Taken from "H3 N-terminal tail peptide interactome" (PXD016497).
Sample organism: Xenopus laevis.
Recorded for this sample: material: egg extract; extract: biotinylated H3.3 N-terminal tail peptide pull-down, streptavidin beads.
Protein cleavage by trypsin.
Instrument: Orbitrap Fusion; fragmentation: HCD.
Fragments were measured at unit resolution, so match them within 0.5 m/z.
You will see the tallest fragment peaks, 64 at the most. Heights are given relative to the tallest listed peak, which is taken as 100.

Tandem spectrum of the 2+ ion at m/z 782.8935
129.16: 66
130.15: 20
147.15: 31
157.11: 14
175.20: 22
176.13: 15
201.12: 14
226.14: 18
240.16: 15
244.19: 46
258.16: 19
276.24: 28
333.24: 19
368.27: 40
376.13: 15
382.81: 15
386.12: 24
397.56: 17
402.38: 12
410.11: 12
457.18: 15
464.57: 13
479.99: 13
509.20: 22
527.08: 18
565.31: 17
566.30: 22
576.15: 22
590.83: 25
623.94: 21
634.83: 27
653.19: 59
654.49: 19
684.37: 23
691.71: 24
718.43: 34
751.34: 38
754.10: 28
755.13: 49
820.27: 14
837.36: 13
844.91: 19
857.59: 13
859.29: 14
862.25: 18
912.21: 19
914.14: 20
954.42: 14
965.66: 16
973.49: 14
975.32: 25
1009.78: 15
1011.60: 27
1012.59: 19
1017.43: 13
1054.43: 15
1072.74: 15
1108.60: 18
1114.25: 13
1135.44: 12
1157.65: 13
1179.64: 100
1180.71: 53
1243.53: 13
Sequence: GGPSSPAGGLMPSPQPK
Match confidence: 99%
Molecular formula: C67H109N19O22S | Monoisotopic mass: 1563.7715 Da | Precursor mass error: +0.6 ppm | Intensity explained: 34% | Backbone bonds with an ion: 6 of 16 | From protein: Nucleoporin NUP188 (nup188.S, A0A1L8F1N1) | Residues: 1695-1711 | Protein's organism: Xenopus laevis | Neutral mass: 1563.772 Da | Residues whose order the peaks leave open: G1-S5, P6-A7, G9-M11, P12-Q15
Peak annotations: 129.16: y_1-H2O | 147.15: y_1 | 226.14: y_2-H2O | 244.19: y_2 | 368.27: b_5-H2O | 386.12: b_5 | 653.19: y_6 | 954.42: y_9 | 1011.60: y_10 | 1012.59: y_10 iso1 | 1179.64: y_12 | 1180.71: y_12 iso1